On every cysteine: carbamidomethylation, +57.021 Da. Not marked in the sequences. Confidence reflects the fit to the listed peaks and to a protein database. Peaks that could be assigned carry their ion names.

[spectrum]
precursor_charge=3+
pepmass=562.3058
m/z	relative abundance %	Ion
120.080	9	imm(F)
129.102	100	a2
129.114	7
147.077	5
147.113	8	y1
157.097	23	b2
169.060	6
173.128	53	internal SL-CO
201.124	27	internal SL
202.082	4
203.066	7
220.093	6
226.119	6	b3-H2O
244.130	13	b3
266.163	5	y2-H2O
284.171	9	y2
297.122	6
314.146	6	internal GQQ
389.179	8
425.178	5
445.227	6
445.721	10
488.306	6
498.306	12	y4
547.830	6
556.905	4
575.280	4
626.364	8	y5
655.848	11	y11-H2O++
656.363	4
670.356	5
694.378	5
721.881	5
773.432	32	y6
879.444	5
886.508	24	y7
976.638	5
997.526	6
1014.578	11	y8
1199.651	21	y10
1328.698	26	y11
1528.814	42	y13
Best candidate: GVSLEGQQLFQTIHK - 99%
Mods: none; Formula: C75H121N21O23; Calculated monoisotopic mass: 1683.8944 Da; Intensity explained: 78%; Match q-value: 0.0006; Source protein: Protein LSM12 (LSM12, Q3MHD2); Measured neutral mass: 1683.896 Da; Residues the ladder does not order: G1-V2, G6-Q7, T12-I13

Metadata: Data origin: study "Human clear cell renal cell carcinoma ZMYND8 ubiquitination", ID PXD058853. Species: Homo sapiens. Sample details: strain: HEK293T; material: cell lysate immunoprecipitate; genotype: overexpression of tagged ZMYND8, ubiquitin and SPOP. The sample was digested using trypsin. Instrument for these spectra: LTQ Orbitrap Elite. Multiply charged fragments may be listed at their singly charged m/z, since the data were charge-deconvoluted.